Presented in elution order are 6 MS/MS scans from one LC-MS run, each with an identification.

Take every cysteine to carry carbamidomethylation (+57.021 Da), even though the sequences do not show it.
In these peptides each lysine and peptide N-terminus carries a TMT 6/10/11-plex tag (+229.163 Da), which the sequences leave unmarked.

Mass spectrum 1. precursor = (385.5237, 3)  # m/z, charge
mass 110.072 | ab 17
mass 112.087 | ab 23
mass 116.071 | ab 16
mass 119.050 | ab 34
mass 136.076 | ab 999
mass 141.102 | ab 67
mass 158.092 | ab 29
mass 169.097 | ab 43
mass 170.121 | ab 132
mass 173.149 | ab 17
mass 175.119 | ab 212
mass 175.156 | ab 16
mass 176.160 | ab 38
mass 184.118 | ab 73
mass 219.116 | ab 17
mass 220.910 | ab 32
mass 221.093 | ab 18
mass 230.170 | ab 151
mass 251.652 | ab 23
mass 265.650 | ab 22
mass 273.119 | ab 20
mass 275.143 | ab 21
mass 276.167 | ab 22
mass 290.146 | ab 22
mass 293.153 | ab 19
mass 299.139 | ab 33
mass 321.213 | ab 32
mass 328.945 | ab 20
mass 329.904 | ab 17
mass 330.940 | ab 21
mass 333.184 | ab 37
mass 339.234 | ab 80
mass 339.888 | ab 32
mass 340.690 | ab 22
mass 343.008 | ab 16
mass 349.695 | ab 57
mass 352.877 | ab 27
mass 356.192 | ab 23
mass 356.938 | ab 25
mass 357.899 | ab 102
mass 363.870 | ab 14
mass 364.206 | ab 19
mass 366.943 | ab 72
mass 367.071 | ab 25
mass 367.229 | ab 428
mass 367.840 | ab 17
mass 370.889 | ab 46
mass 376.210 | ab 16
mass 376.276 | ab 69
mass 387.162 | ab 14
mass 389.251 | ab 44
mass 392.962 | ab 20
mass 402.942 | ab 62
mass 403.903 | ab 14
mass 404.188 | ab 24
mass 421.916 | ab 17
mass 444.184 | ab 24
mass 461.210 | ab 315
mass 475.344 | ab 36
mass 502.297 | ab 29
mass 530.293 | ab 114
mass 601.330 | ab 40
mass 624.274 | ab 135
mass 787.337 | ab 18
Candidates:
#1 HYYGNDR with an M+1 precursor [high]
Formula: C48[13C]4H73N14[15N]O15 | Protein: Restriction endonuclease subunit R (E8L03_10900, A0ABX6NGR6)
Explained peaks:
mass 110.072 | ab 17 | id Imm-H
mass 112.087 | ab 23 | id Imm-R-NH3
mass 116.071 | ab 16 | id ?
mass 119.050 | ab 34 | id ?
mass 136.076 | ab 999 | id Imm-Y
mass 141.102 | ab 67 | id ?
mass 158.092 | ab 29 | id y1-NH3
mass 169.097 | ab 43 | id ?
mass 170.121 | ab 132 | id ?
mass 173.149 | ab 17 | id ?
mass 175.119 | ab 212 | id y1
mass 175.156 | ab 16 | id ?
mass 176.160 | ab 38 | id ?
mass 184.118 | ab 73 | id b1++
mass 219.116 | ab 17 | id ?
mass 220.910 | ab 32 | id ?
mass 221.093 | ab 18 | id int(YG)
mass 230.170 | ab 151 | id cleaved tag
mass 251.652 | ab 23 | id ?
mass 265.650 | ab 22 | id b2++
mass 273.119 | ab 20 | id y2-NH3
mass 275.143 | ab 21 | id ?
mass 276.167 | ab 22 | id ?
mass 290.146 | ab 22 | id y2
mass 293.153 | ab 19 | id ?
mass 299.139 | ab 33 | id ?
mass 321.213 | ab 32 | id ?
mass 328.945 | ab 20 | id ?
mass 329.904 | ab 17 | id ?
mass 330.940 | ab 21 | id ?
mass 333.184 | ab 37 | id ?
mass 339.234 | ab 80 | id a1
mass 339.888 | ab 32 | id ?
mass 340.690 | ab 22 | id ?
mass 343.008 | ab 16 | id ?
mass 349.695 | ab 57 | id ?
mass 352.877 | ab 27 | id ?
mass 356.192 | ab 23 | id ?
mass 356.938 | ab 25 | id ?
mass 357.899 | ab 102 | id ?
mass 363.870 | ab 14 | id ?
mass 364.206 | ab 19 | id ?
mass 366.943 | ab 72 | id ?
mass 367.071 | ab 25 | id ?
mass 367.229 | ab 428 | id b1
mass 367.840 | ab 17 | id ?
mass 370.889 | ab 46 | id ?
mass 376.210 | ab 16 | id ?
mass 376.276 | ab 69 | id ?
mass 387.162 | ab 14 | id y3-NH3
mass 389.251 | ab 44 | id ?
mass 392.962 | ab 20 | id ?
mass 402.942 | ab 62 | id ?
mass 403.903 | ab 14 | id ?
mass 404.188 | ab 24 | id y3
mass 421.916 | ab 17 | id ?
mass 444.184 | ab 24 | id y4-NH3
mass 461.210 | ab 315 | id y4
mass 475.344 | ab 36 | id ?
mass 502.297 | ab 29 | id a2
mass 530.293 | ab 114 | id b2
mass 601.330 | ab 40 | id ?
mass 624.274 | ab 135 | id y5
mass 787.337 | ab 18 | id y6

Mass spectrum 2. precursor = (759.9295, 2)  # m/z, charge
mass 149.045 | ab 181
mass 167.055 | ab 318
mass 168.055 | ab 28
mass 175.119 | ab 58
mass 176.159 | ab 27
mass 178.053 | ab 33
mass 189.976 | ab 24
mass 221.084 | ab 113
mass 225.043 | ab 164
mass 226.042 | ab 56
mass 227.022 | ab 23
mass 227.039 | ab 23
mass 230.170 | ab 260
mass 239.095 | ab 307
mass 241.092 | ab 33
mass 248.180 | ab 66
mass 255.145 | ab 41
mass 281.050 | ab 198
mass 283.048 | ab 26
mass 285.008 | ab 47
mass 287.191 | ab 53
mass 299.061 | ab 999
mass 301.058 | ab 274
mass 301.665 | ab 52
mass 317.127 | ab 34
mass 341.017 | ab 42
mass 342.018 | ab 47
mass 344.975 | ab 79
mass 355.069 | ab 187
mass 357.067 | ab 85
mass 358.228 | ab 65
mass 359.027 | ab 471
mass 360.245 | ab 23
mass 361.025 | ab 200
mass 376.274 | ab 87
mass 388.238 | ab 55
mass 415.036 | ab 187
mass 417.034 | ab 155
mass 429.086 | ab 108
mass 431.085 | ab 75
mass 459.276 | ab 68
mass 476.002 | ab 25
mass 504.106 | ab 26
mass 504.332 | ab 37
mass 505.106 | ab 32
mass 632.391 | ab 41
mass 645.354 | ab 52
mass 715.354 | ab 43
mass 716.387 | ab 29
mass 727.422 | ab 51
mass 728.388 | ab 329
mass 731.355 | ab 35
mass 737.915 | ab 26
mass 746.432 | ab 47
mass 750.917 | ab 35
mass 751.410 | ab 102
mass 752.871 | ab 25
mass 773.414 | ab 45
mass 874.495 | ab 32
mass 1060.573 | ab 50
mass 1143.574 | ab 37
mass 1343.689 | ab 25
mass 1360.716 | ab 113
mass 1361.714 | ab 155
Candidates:
#1 GTAWQNQQK [high]
Formula: C61[13C]8H109N17[15N]2O19
Explained peaks:
mass 149.045 | ab 181 | id ?
mass 167.055 | ab 318 | id ?
mass 168.055 | ab 28 | id ?
mass 175.119 | ab 58 | id ?
mass 176.159 | ab 27 | id ?
mass 178.053 | ab 33 | id ?
mass 189.976 | ab 24 | id ?
mass 221.084 | ab 113 | id ?
mass 225.043 | ab 164 | id ?
mass 226.042 | ab 56 | id ?
mass 227.022 | ab 23 | id ?
mass 227.039 | ab 23 | id ?
mass 230.170 | ab 260 | id cleaved tag
mass 239.095 | ab 307 | id ?
mass 241.092 | ab 33 | id ?
mass 248.180 | ab 66 | id ?
mass 255.145 | ab 41 | id ?
mass 281.050 | ab 198 | id ?
mass 283.048 | ab 26 | id ?
mass 285.008 | ab 47 | id ?
mass 287.191 | ab 53 | id b1
mass 299.061 | ab 999 | id ?
mass 301.058 | ab 274 | id ?
mass 301.665 | ab 52 | id ?
mass 317.127 | ab 34 | id ?
mass 341.017 | ab 42 | id ?
mass 342.018 | ab 47 | id ?
mass 344.975 | ab 79 | id ?
mass 355.069 | ab 187 | id ?
mass 357.067 | ab 85 | id ?
mass 358.228 | ab 65 | id ?
mass 359.027 | ab 471 | id ?
mass 360.245 | ab 23 | id a2
mass 361.025 | ab 200 | id ?
mass 376.274 | ab 87 | id y1
mass 388.238 | ab 55 | id b2
mass 415.036 | ab 187 | id ?
mass 417.034 | ab 155 | id ?
mass 429.086 | ab 108 | id ?
mass 431.085 | ab 75 | id ?
mass 459.276 | ab 68 | id b3
mass 476.002 | ab 25 | id ?
mass 504.106 | ab 26 | id ?
mass 504.332 | ab 37 | id y2
mass 505.106 | ab 32 | id ?
mass 632.391 | ab 41 | id y3
mass 645.354 | ab 52 | id b4
mass 715.354 | ab 43 | id ?
mass 716.387 | ab 29 | id ?
mass 727.422 | ab 51 | id ?
mass 728.388 | ab 329 | id ?
mass 731.355 | ab 35 | id ?
mass 737.915 | ab 26 | id ?
mass 746.432 | ab 47 | id y4
mass 750.917 | ab 35 | id p-H2O++
mass 751.410 | ab 102 | id p-NH3++
mass 752.871 | ab 25 | id ?
mass 773.414 | ab 45 | id b5
mass 874.495 | ab 32 | id y5
mass 1060.573 | ab 50 | id y6
mass 1143.574 | ab 37 | id b8
mass 1343.689 | ab 25 | id ?
mass 1360.716 | ab 113 | id ?
mass 1361.714 | ab 155 | id ?

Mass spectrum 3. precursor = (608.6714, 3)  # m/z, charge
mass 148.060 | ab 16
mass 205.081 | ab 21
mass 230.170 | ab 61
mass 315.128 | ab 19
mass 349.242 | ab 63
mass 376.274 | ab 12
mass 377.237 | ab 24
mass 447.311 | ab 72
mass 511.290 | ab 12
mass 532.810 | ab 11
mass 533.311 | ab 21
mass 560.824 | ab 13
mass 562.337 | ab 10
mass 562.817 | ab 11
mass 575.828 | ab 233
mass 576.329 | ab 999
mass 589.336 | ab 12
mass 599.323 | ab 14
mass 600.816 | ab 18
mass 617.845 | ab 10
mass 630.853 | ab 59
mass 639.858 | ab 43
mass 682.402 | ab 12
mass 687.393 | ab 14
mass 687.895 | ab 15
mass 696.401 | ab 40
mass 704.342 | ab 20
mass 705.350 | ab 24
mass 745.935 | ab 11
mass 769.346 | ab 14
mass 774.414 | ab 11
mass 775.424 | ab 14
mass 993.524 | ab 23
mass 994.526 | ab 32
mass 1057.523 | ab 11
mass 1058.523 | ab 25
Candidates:
#1 RVVHGENVGTLVQGE with an M+1 precursor [high]
Formula: C75[13C]4H132N23[15N]O25 | Protein: Uridylate kinase (pyrH, A0ABX6NEZ3)
Explained peaks:
mass 148.060 | ab 16 | id y1
mass 205.081 | ab 21 | id y2
mass 230.170 | ab 61 | id cleaved tag
mass 315.128 | ab 19 | id y3-H2O
mass 349.242 | ab 63 | id ?
mass 376.274 | ab 12 | id ?
mass 377.237 | ab 24 | id ?
mass 447.311 | ab 72 | id ?
mass 511.290 | ab 12 | id b7++
mass 532.810 | ab 11 | id ?
mass 533.311 | ab 21 | id ?
mass 560.824 | ab 13 | id b8++
mass 562.337 | ab 10 | id ?
mass 562.817 | ab 11 | id ?
mass 575.828 | ab 233 | id ?
mass 576.329 | ab 999 | id ?
mass 589.336 | ab 12 | id b9++
mass 599.323 | ab 14 | id ?
mass 600.816 | ab 18 | id ?
mass 617.845 | ab 10 | id ?
mass 630.853 | ab 59 | id b10-H2O++
mass 639.858 | ab 43 | id b10++
mass 682.402 | ab 12 | id ?
mass 687.393 | ab 14 | id b11-H2O++
mass 687.895 | ab 15 | id b11-H2O++ M+1
mass 696.401 | ab 40 | id b11++
mass 704.342 | ab 20 | id ?
mass 705.350 | ab 24 | id ?
mass 745.935 | ab 11 | id b12++
mass 769.346 | ab 14 | id ?
mass 774.414 | ab 11 | id ?
mass 775.424 | ab 14 | id ?
mass 993.524 | ab 23 | id ?
mass 994.526 | ab 32 | id ?
mass 1057.523 | ab 11 | id ?
mass 1058.523 | ab 25 | id ?

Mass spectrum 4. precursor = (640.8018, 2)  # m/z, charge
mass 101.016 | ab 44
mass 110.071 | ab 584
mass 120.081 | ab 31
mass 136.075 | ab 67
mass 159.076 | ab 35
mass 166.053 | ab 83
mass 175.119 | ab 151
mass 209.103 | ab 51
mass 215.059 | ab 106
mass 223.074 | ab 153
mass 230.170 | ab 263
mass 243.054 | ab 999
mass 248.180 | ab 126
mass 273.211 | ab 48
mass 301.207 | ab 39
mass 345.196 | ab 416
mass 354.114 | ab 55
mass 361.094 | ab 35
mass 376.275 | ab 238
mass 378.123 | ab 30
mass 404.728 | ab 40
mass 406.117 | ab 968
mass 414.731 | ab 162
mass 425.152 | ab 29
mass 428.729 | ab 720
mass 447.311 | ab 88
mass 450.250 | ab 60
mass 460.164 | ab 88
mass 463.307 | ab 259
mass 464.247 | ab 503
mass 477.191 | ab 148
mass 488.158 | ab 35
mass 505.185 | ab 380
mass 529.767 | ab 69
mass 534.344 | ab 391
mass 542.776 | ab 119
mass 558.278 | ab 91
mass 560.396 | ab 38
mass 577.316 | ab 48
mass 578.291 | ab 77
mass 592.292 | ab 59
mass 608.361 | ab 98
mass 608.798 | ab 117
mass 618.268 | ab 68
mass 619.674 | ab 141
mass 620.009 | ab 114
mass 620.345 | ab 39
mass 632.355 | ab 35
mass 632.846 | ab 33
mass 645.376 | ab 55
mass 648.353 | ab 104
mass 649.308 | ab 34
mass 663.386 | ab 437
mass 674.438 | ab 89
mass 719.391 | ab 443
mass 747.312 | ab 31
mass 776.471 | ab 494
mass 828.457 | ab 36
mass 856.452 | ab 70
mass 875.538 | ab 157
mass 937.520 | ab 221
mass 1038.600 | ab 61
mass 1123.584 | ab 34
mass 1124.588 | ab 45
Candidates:
#1 AFEAAHAMGM(ox) [very high]
Formula: C52[13C]4H86N13[15N]O16S2
Explained peaks:
mass 101.016 | ab 44 | id ?
mass 110.071 | ab 584 | id Imm-H
mass 120.081 | ab 31 | id Imm-F
mass 136.075 | ab 67 | id ?
mass 159.076 | ab 35 | id y2-CH4SO
mass 166.053 | ab 83 | id y1
mass 175.119 | ab 151 | id ?
mass 209.103 | ab 51 | id ?
mass 215.059 | ab 106 | id ?
mass 223.074 | ab 153 | id y2
mass 230.170 | ab 263 | id cleaved tag
mass 243.054 | ab 999 | id ?
mass 248.180 | ab 126 | id ?
mass 273.211 | ab 48 | id a1
mass 301.207 | ab 39 | id b1
mass 345.196 | ab 416 | id ?
mass 354.114 | ab 55 | id y3
mass 361.094 | ab 35 | id ?
mass 376.275 | ab 238 | id ?
mass 378.123 | ab 30 | id ?
mass 404.728 | ab 40 | id ?
mass 406.117 | ab 968 | id ?
mass 414.731 | ab 162 | id ?
mass 425.152 | ab 29 | id y4
mass 428.729 | ab 720 | id b6++
mass 447.311 | ab 88 | id ?
mass 450.250 | ab 60 | id ?
mass 460.164 | ab 88 | id ?
mass 463.307 | ab 259 | id ?
mass 464.247 | ab 503 | id b7++
mass 477.191 | ab 148 | id ?
mass 488.158 | ab 35 | id ?
mass 505.185 | ab 380 | id ?
mass 529.767 | ab 69 | id b8++
mass 534.344 | ab 391 | id ?
mass 542.776 | ab 119 | id ?
mass 558.278 | ab 91 | id b9++
mass 560.396 | ab 38 | id ?
mass 577.316 | ab 48 | id b3
mass 578.291 | ab 77 | id ?
mass 592.292 | ab 59 | id ?
mass 608.361 | ab 98 | id ?
mass 608.798 | ab 117 | id p-CH4SO++
mass 618.268 | ab 68 | id ?
mass 619.674 | ab 141 | id ?
mass 620.009 | ab 114 | id ?
mass 620.345 | ab 39 | id ?
mass 632.355 | ab 35 | id ?
mass 632.846 | ab 33 | id ?
mass 645.376 | ab 55 | id ?
mass 648.353 | ab 104 | id b4
mass 649.308 | ab 34 | id ?
mass 663.386 | ab 437 | id ?
mass 674.438 | ab 89 | id ?
mass 719.391 | ab 443 | id b5
mass 747.312 | ab 31 | id ?
mass 776.471 | ab 494 | id ?
mass 828.457 | ab 36 | id a6
mass 856.452 | ab 70 | id b6
mass 875.538 | ab 157 | id ?
mass 937.520 | ab 221 | id ?
mass 1038.600 | ab 61 | id ?
mass 1123.584 | ab 34 | id ?
mass 1124.588 | ab 45 | id ?

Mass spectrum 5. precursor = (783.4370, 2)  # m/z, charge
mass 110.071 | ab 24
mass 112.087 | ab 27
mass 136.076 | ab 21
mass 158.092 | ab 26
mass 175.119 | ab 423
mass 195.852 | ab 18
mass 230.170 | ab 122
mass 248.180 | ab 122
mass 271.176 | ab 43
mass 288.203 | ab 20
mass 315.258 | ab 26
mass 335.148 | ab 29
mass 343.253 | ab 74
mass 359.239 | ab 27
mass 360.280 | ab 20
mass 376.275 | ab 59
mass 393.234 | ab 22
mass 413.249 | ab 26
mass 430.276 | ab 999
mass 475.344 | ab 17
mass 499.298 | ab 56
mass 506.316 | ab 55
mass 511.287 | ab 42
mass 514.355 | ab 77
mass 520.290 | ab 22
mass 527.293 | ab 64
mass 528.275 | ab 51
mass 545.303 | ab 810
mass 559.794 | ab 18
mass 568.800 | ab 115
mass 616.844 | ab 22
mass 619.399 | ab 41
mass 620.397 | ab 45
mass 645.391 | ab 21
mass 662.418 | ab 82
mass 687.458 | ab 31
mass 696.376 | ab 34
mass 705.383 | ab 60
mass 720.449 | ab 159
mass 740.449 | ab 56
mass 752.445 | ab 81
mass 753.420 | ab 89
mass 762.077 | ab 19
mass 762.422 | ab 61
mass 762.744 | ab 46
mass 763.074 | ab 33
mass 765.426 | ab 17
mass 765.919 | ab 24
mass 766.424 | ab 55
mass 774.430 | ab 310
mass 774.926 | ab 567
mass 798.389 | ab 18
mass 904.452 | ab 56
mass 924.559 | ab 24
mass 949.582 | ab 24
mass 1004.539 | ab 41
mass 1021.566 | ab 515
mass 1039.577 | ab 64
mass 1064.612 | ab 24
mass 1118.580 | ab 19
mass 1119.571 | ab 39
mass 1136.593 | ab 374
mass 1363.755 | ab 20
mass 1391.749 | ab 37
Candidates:
#1 LYRPFDN(deam)AALR [very high]
Formula: C69[13C]4H113N18[15N]O19 | Protein: Pyruvate:ferredoxin oxidoreductase (nifJ, A0ABX6NC80)
Explained peaks:
mass 110.071 | ab 24 | id ?
mass 112.087 | ab 27 | id Imm-R-NH3
mass 136.076 | ab 21 | id Imm-Y
mass 158.092 | ab 26 | id y1-NH3
mass 175.119 | ab 423 | id y1
mass 195.852 | ab 18 | id ?
mass 230.170 | ab 122 | id cleaved tag
mass 248.180 | ab 122 | id ?
mass 271.176 | ab 43 | id y2-NH3
mass 288.203 | ab 20 | id y2
mass 315.258 | ab 26 | id a1
mass 335.148 | ab 29 | id ?
mass 343.253 | ab 74 | id b1
mass 359.239 | ab 27 | id y3
mass 360.280 | ab 20 | id ?
mass 376.275 | ab 59 | id ?
mass 393.234 | ab 22 | id ?
mass 413.249 | ab 26 | id y4-NH3
mass 430.276 | ab 999 | id y4
mass 475.344 | ab 17 | id ?
mass 499.298 | ab 56 | id ?
mass 506.316 | ab 55 | id b2
mass 511.287 | ab 42 | id b6++
mass 514.355 | ab 77 | id ?
mass 520.290 | ab 22 | id ?
mass 527.293 | ab 64 | id ?
mass 528.275 | ab 51 | id y5-NH3
mass 545.303 | ab 810 | id y5
mass 559.794 | ab 18 | id b7-H2O++
mass 568.800 | ab 115 | id b7++
mass 616.844 | ab 22 | id ?
mass 619.399 | ab 41 | id ?
mass 620.397 | ab 45 | id ?
mass 645.391 | ab 21 | id b3-NH3
mass 662.418 | ab 82 | id b3
mass 687.458 | ab 31 | id ?
mass 696.376 | ab 34 | id b10++
mass 705.383 | ab 60 | id ?
mass 720.449 | ab 159 | id ?
mass 740.449 | ab 56 | id ?
mass 752.445 | ab 81 | id ?
mass 753.420 | ab 89 | id ?
mass 762.077 | ab 19 | id ?
mass 762.422 | ab 61 | id ?
mass 762.744 | ab 46 | id ?
mass 763.074 | ab 33 | id ?
mass 765.426 | ab 17 | id ?
mass 765.919 | ab 24 | id ?
mass 766.424 | ab 55 | id ?
mass 774.430 | ab 310 | id p-H2O++
mass 774.926 | ab 567 | id p-NH3++
mass 798.389 | ab 18 | id ?
mass 904.452 | ab 56 | id y8
mass 924.559 | ab 24 | id ?
mass 949.582 | ab 24 | id ?
mass 1004.539 | ab 41 | id b6-NH3
mass 1021.566 | ab 515 | id b6
mass 1039.577 | ab 64 | id ?
mass 1064.612 | ab 24 | id ?
mass 1118.580 | ab 19 | id b7-H2O
mass 1119.571 | ab 39 | id b7-NH3
mass 1136.593 | ab 374 | id b7
mass 1363.755 | ab 20 | id a10
mass 1391.749 | ab 37 | id b10

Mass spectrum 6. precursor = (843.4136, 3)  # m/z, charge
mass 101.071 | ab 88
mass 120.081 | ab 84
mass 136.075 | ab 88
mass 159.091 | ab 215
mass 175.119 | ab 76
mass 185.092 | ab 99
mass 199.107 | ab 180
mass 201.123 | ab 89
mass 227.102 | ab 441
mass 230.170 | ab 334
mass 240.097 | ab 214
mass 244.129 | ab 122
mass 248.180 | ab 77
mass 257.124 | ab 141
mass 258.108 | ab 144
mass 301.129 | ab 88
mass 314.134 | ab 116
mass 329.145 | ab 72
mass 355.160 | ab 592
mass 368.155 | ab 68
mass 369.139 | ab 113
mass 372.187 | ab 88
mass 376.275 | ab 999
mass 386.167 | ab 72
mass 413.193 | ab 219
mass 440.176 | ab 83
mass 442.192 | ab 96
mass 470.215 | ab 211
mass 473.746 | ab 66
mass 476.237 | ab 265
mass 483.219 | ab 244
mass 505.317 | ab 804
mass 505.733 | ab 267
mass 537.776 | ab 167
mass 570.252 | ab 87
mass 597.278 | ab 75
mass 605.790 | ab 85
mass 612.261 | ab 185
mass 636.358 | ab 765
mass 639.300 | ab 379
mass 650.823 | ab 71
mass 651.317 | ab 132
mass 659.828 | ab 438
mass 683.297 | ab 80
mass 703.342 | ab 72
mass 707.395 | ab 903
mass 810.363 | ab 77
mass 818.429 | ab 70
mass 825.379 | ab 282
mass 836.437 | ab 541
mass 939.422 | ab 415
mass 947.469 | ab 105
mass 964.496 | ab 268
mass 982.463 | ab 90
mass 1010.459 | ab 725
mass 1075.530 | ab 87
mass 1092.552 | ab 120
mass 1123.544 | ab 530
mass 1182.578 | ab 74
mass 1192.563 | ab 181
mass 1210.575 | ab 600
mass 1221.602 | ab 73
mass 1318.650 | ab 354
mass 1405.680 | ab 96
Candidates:
#1 MDYWNALSPEQQEAMEK [very high]
Formula: C105[13C]8H172N24[15N]2O35S2 | Protein: ABC transporter substrate-binding protein (DQK91_16210, A0A6P1ZEA1)
Explained peaks:
mass 101.071 | ab 88 | id Imm-Q
mass 120.081 | ab 84 | id ?
mass 136.075 | ab 88 | id Imm-Y
mass 159.091 | ab 215 | id Imm-W
mass 175.119 | ab 76 | id ?
mass 185.092 | ab 99 | id int(SP)
mass 199.107 | ab 180 | id int(PE-CO)
mass 201.123 | ab 89 | id int(LS)
mass 227.102 | ab 441 | id int(PE)
mass 230.170 | ab 334 | id cleaved tag
mass 240.097 | ab 214 | id int(EQ-H2O)
mass 244.129 | ab 122 | id ?
mass 248.180 | ab 77 | id ?
mass 257.124 | ab 141 | id int(QQ)
mass 258.108 | ab 144 | id int(EQ)
mass 301.129 | ab 88 | id int(WN)
mass 314.134 | ab 116 | id int(SPE)
mass 329.145 | ab 72 | id int(QEA)
mass 355.160 | ab 592 | id int(PEQ)
mass 368.155 | ab 68 | id int(EQQ-H2O)
mass 369.139 | ab 113 | id ?
mass 372.187 | ab 88 | id ?
mass 376.275 | ab 999 | id y1
mass 386.167 | ab 72 | id int(EQQ)
mass 413.193 | ab 219 | id ?
mass 440.176 | ab 83 | id ?
mass 442.192 | ab 96 | id int(SPEQ)
mass 470.215 | ab 211 | id ?
mass 473.746 | ab 66 | id y6-H2O++
mass 476.237 | ab 265 | id b2
mass 483.219 | ab 244 | id int(PEQQ)
mass 505.317 | ab 804 | id y2
mass 505.733 | ab 267 | id ?
mass 537.776 | ab 167 | id y7-H2O++
mass 570.252 | ab 87 | id ?
mass 597.278 | ab 75 | id ?
mass 605.790 | ab 85 | id ?
mass 612.261 | ab 185 | id int(PEQQE)
mass 636.358 | ab 765 | id y3
mass 639.300 | ab 379 | id b3
mass 650.823 | ab 71 | id y9-H2O++
mass 651.317 | ab 132 | id y9-NH3++
mass 659.828 | ab 438 | id y9++
mass 683.297 | ab 80 | id int(PEQQEA)
mass 703.342 | ab 72 | id y10++
mass 707.395 | ab 903 | id y4
mass 810.363 | ab 77 | id ?
mass 818.429 | ab 70 | id y5-H2O
mass 825.379 | ab 282 | id b4
mass 836.437 | ab 541 | id y5
mass 939.422 | ab 415 | id b5
mass 947.469 | ab 105 | id y6-NH3
mass 964.496 | ab 268 | id y6
mass 982.463 | ab 90 | id a6
mass 1010.459 | ab 725 | id b6
mass 1075.530 | ab 87 | id y7-NH3
mass 1092.552 | ab 120 | id y7
mass 1123.544 | ab 530 | id b7
mass 1182.578 | ab 74 | id a8
mass 1192.563 | ab 181 | id b8-H2O
mass 1210.575 | ab 600 | id b8
mass 1221.602 | ab 73 | id y8
mass 1318.650 | ab 354 | id y9
mass 1405.680 | ab 96 | id y10

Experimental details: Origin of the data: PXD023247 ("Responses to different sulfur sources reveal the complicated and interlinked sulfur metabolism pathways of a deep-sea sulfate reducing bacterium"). The biological material was derived from Oceanidesulfovibrio marinus. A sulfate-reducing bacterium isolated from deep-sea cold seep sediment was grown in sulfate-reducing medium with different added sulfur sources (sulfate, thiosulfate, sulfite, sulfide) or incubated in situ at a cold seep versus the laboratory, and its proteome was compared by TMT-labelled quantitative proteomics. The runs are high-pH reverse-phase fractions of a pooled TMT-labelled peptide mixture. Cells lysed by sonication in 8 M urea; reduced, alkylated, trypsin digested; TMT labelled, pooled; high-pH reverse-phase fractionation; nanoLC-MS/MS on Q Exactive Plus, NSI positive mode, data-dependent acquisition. Conditions of this sample: run type: fraction series; strain: CS1; material: cells. Cleaved with trypsin. The mass spectrometer used was Q Exactive Plus, with HCD as the fragmentation method.